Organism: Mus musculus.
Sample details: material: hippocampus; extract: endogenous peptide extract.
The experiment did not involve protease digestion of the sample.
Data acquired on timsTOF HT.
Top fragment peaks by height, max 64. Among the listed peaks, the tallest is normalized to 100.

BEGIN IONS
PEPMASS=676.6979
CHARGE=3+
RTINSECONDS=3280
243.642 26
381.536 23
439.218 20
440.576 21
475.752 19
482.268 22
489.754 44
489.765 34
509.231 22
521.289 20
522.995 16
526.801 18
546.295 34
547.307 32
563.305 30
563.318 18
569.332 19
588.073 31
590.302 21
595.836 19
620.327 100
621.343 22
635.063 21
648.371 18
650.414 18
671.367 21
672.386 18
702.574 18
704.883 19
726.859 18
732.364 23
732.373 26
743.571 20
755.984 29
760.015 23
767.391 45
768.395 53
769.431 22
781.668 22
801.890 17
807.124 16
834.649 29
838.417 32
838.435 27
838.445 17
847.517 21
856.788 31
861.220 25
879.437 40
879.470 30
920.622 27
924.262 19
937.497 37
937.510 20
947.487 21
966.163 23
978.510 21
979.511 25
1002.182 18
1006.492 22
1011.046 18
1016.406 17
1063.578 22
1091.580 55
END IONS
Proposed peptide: (+42.01)-ARLADYFVLVAFGPHPRG 90%
Mods: acetylation on the N-terminus; Chemical formula: C96H142N26O23; Error: -1.1 ppm; Explained intensity: 31%; Bonds covered: 8 of 17; Protein: Myotubularin-related protein 5 (Sbf1, Q6ZPE2); Location: 2-19; Precursor neutral mass: 2027.072 Da; Residues whose order the peaks leave open: A1-Y6, P14-G18
Fragment ions: 489.754 = b8++, 546.295 = b9++, 563.305 = y5, 595.836 = b10++, 620.327 = y6, 704.883 = b12++, 732.364 = b6, 767.391 = y7, 838.435 = y8, 879.437 = b7, 937.497 = y9, 978.510 = b8, 979.511 = b8 isotope, 1091.580 = b9